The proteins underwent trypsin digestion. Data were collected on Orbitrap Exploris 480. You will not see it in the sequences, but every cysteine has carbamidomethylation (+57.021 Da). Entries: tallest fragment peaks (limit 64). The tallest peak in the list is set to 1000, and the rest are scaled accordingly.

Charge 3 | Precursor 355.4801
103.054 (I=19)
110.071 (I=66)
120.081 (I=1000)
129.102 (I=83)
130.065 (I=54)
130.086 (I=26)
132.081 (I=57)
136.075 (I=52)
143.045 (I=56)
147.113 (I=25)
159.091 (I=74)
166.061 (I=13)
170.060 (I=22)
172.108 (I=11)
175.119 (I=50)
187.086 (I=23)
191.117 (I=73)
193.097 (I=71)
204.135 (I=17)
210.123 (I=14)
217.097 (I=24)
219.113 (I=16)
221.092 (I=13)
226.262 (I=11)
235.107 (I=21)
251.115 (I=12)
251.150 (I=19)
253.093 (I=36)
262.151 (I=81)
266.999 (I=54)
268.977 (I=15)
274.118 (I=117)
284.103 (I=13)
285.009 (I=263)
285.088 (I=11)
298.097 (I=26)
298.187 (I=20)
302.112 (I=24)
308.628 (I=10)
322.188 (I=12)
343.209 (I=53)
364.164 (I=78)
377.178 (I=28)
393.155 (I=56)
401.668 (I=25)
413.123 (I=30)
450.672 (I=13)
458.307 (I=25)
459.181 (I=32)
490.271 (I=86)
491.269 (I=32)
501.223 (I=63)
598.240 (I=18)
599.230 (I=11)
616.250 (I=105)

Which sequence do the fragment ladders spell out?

Precursor m/z 355.4801, charge 3+, neutral mass 1063.418 Da.

Beginning at water plus a proton (19.018), read the y ions from the C-terminus:
y1 147.113: +128.095 = K
y2 204.135: +57.022 = G
y3 364.164: +160.029 = C(+57.02)
y4 501.223: +137.059 = H
y5 616.250: +115.027 = D
Between the last y ion and the whole peptide (MH+): 448.18 = a gap, not read here

Together the steps give (448.18 Da)DHCGK, with each open stretch written as its mass.

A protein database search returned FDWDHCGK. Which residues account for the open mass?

448.18 = FDW (calculated 448.175)
Peptide mass: 1063.418 Da (calculated).

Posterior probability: 99%
Assignments: 110.071 = imm(H), 120.081 = imm(F), 129.102 = y1-18, 130.086 = y1-17, 147.113 = y1, 159.091 = imm(W), 204.135 = y2, 235.107 = a2, 251.115 = y4(2+), 253.093 = internal DH, 274.118 = internal DW-28, 298.097 = internal HC, 302.112 = internal DW, 308.628 = y5(2+), 364.164 = y3, 393.155 = y6-17(2+), 401.668 = y6(2+), 413.123 = internal DHC, 450.672 = y7-17(2+), 459.181 = y7(2+), 501.223 = y4, 598.240 = y5-18, 616.250 = y5